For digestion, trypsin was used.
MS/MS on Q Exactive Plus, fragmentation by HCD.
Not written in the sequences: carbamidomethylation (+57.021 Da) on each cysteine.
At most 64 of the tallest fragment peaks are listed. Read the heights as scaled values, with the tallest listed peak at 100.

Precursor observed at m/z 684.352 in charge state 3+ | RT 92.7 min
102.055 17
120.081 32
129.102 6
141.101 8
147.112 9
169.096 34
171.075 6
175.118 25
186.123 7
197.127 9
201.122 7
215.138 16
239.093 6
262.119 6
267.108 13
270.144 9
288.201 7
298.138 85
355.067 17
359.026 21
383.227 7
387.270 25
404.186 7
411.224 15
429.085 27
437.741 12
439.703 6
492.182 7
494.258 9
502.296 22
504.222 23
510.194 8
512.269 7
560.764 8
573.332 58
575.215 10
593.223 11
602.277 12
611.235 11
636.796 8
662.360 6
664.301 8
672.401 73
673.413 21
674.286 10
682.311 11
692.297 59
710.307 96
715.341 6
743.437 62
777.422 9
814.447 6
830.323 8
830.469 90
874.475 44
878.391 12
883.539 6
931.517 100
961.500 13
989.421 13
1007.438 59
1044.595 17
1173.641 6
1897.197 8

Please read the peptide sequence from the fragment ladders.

The 3+ precursor at m/z 684.352 corresponds to a neutral mass of 2050.034 Da.

y ions read from the C-terminal end; the starting point is water plus a proton (19.018):
y1 175.118: +156.100 = R
y2 288.201: +113.083 = L/I
y3 387.270: +99.069 = V
y4 502.296: +115.026 = D
y5 573.332: +71.036 = A
y6 672.401: +99.069 = V
y7 743.437: +71.036 = A
y8 830.469: +87.032 = S
y9 931.517: +101.048 = T
y10 1044.595: +113.078 = L/I
y11 1173.641: +129.046 = E
Mass difference, last y ion to MH+: 877.40 = a gap (residues unknown)

b series (read from the N-terminus; start 1.007, a proton):
b2 267.108: +266.101 = a gap, perhaps E + H
b? 510.194: +243.086 = a gap, perhaps D + Q, or E + N, or G + W
b? 611.235: +101.041 = T
b? 710.307: +99.072 = V
b? 878.391: +168.084 = a gap, perhaps A + P
b? 1007.438: +129.047 = E

What the steps support is (266.101 Da)(243.086 Da)TV(168.084 Da)ELTSAVADVLR; they leave the rest open. Leu and Ile weigh the same, so both are written L.

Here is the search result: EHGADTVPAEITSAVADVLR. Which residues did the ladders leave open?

266.101: EH, 266.102 by calculation
243.086: GAD, 243.086 by calculation
168.084: PA, 168.090 by calculation
The whole peptide comes to 2050.033 Da, against 2050.034 measured.

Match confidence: confident
Peak identities: 102.055 -> a1, 141.101 -> internal PA-28, 169.096 -> internal PA, 175.118 -> y1, 197.127 -> internal VP, 201.122 -> internal TV, 215.138 -> internal IT, 267.108 -> b2, 288.201 -> y2, 298.138 -> internal PAE, 387.270 -> y3, 404.186 -> b8(2+), 411.224 -> internal PAEI, 439.703 -> b9(2+), 492.182 -> b5-18, 502.296 -> y4, 504.222 -> b10(2+), 510.194 -> b5, 512.269 -> internal PAEIT, 560.764 -> b11(2+), 573.332 -> y5, 593.223 -> b6-18, 602.277 -> b12-18(2+), 611.235 -> b6, 662.360 -> y13-18(2+), 672.401 -> y6, 682.311 -> a7, 692.297 -> b7-18, 710.307 -> b7, 743.437 -> y7, 830.469 -> y8, 878.391 -> b9, 931.517 -> y9, 961.500 -> y19(2+), 989.421 -> b10-18, 1007.438 -> b10, 1044.595 -> y10, 1173.641 -> y11